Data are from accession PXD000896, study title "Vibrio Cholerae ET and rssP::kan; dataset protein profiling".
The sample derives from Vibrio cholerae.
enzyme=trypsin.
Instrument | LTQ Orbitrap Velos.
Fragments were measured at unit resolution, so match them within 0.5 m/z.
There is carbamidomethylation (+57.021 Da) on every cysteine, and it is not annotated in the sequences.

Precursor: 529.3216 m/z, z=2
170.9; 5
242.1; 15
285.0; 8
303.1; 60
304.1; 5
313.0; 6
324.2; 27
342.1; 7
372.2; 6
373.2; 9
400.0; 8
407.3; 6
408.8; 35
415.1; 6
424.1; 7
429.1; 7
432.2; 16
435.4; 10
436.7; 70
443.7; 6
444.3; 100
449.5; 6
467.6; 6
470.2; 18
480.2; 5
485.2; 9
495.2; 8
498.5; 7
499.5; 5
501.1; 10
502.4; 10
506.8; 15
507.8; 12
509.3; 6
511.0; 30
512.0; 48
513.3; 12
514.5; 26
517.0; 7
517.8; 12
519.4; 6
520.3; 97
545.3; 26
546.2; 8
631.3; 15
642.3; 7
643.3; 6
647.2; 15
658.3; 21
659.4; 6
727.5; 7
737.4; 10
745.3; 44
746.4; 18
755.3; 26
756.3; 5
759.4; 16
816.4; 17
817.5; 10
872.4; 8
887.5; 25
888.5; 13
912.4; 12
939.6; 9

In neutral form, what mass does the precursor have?
Mass (neutral) 1056.629 Da, computed as (m/z − 1.00728) × 2.

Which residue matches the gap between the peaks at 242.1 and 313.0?
A gap of 70.9 fits alanine (A), residue mass 71.0.

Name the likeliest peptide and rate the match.
GIAASLLEKR
Confidence: 0.99

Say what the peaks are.
  303.1 y2
  432.2 y3
  545.3 y4
  658.3 y5
  745.3 y6
  373.2 y6++
  816.4 y7
  408.8 y7++
  887.5 y8
  444.3 y8++
  170.9 b2
  242.1 b3
  313.0 b4
  513.3 b6
  755.3 b8
  415.1 y3-NH3
  495.2 b6-H2O
  737.4 b8-H2O
  372.2 a5
  520.3 precursor-H2O++
  546.2 y4 13C
  659.4 y5 13C
  746.4 y6 13C
  756.3 b8 13C
  817.5 y7 13C
  888.5 y8 13C